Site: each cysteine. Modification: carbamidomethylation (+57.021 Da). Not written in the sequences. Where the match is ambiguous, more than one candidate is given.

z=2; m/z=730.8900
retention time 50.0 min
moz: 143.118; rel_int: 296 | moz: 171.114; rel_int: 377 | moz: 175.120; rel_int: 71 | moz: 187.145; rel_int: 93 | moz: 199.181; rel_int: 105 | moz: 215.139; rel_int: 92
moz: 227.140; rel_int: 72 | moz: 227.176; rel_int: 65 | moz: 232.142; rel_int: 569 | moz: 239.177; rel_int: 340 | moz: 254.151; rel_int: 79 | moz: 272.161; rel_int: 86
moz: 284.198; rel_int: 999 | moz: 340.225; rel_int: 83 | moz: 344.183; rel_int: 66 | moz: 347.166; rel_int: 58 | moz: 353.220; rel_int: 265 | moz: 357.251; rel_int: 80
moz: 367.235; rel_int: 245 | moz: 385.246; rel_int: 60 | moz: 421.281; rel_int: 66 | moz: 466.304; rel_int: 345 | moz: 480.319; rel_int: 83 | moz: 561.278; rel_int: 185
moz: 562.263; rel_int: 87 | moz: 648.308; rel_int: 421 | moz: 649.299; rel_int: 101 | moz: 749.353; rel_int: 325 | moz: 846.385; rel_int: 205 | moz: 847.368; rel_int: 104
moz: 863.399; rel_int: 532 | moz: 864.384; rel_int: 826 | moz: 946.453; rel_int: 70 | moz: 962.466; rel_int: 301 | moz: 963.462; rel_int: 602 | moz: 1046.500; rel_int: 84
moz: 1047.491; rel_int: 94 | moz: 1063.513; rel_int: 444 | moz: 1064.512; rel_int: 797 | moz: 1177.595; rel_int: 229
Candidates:
1) GLLLTVN(deam)TSSQNGR [very likely]
2) GLLLTVNTSSQN(deam)GR [long shot]
Too few site-determining ions to place the modification firmly.
Modified residues: deamidation on N7
Share of listed intensity explained: 63%
Protein: WD repeat and coiled-coil-containing protein (WDCP, Q9H6R7)
Species: Homo sapiens
Peak identities (first sequence): a2 at 143.12 | b2 at 171.11 | y1 at 175.12 | int. LT-CO at 187.15 | int. LL-CO at 199.18 | int. LT at 215.14 | int. LL at 227.18 | y2 at 232.14 | b3 at 284.20 | b5-H2O at 480.32 | y5 at 561.28 | y6 at 648.31 | y7 at 749.35 | y8-NH3 at 847.37 | y8 at 864.38 | y9 at 963.46 | y10-H2O at 1046.50 | y10 at 1064.51 | y11 at 1177.60

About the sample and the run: Material from Homo sapiens was analysed. Digestion: trypsin. Fragmented using HCD.